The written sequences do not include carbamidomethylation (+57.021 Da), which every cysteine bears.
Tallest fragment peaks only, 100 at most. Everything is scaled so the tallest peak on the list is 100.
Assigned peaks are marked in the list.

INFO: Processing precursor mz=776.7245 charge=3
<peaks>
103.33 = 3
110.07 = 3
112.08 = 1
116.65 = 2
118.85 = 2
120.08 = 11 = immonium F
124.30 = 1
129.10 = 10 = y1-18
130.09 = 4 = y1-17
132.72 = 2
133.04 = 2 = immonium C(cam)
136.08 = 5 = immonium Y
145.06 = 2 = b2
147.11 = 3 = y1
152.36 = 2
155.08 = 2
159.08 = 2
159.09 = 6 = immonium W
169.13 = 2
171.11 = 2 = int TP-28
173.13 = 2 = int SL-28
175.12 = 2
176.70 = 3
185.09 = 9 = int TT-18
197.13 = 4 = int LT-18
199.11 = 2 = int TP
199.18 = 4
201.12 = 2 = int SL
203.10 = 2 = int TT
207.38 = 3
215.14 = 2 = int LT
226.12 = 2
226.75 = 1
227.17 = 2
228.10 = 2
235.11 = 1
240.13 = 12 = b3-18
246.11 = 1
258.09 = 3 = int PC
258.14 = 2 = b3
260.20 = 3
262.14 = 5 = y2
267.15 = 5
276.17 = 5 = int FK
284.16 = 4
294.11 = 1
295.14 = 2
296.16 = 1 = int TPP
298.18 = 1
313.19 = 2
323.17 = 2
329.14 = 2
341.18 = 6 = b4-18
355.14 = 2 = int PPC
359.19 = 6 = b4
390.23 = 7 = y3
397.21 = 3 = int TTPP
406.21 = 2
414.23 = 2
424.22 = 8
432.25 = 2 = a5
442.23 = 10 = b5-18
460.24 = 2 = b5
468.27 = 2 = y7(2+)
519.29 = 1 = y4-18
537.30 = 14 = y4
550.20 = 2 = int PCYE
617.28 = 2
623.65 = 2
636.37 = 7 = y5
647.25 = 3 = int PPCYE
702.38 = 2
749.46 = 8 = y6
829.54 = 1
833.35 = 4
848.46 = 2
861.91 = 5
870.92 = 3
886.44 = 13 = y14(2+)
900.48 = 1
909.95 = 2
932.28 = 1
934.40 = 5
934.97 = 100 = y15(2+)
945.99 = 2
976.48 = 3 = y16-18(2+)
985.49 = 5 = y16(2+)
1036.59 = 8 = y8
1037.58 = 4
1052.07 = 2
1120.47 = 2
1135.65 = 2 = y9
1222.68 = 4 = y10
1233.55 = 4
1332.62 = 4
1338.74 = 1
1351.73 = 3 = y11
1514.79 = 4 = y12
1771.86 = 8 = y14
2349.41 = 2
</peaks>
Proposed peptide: GSLTTPPCYESVTWIVFKDK [0.99]
Chemical formula: C107H162N24O32S; Calculated mass: 2327.1508 Da; Mass error: +0.4 ppm; Intensity explained: 72%; Bonds covered: 17 of 19; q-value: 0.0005; Order not shown by the fragments: G1-S2, P7-C8

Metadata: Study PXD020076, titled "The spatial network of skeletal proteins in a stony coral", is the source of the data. The sample was obtained from Stylophora pistillata. Bleached skeletal powder cross-linked with BS3 (5 or 10 mM), decalcified in 0.5 M EDTA into soluble and insoluble fractions, SDS-PAGE stacked, in-gel trypsin digestion; C18 reversed-phase LC-MS/MS on Q Exactive HF, cross-link search. Experimental condition: material: skeleton (cleaned skeletal powder); treatment: BS3 cross-linking; extract: EDTA-soluble skeletal organic matrix. Digestion protease: trypsin. Acquired on Q Exactive HF.